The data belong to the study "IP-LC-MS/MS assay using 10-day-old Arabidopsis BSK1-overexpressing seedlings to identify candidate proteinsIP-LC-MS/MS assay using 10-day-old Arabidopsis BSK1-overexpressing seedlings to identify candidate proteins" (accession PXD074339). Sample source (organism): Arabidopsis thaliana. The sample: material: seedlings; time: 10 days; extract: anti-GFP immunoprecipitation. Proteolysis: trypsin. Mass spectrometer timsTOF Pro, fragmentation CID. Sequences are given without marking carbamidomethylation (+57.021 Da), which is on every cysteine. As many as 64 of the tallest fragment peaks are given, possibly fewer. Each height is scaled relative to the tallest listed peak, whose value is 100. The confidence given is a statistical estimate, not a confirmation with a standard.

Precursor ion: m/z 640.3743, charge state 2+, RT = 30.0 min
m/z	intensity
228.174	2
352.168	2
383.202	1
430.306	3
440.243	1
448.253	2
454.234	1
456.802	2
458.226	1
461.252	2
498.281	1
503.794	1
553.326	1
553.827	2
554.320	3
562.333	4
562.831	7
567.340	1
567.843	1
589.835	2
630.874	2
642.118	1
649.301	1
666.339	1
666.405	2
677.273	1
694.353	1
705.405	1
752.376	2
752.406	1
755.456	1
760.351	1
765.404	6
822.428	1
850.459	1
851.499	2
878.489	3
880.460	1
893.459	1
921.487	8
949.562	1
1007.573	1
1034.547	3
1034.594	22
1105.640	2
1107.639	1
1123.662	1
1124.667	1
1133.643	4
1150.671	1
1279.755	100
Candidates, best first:
1. GVPDRPEVALVK [90%]
Theoretical neutral mass: 1278.7296 Da
Mass error: +3.5 ppm
Cleavages seen: 4 of 11
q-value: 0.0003
Order not fixed by the main ion series: G1-V2, P3-V8, L10-V11
Interpreted peaks:
430.306  y(4)+
1123.662  y(10)+
562.333  y(10)++
850.459  b(8)+
921.487  b(9)+
461.252  b(9)++
1133.643  b(11)+
228.174  y(2)-H2O+
1105.640  y(10)-H2O+
553.326  y(10)-H2O++
553.827  y(10)-NH3++
1279.755  p+
1124.667  y(10)+ M+1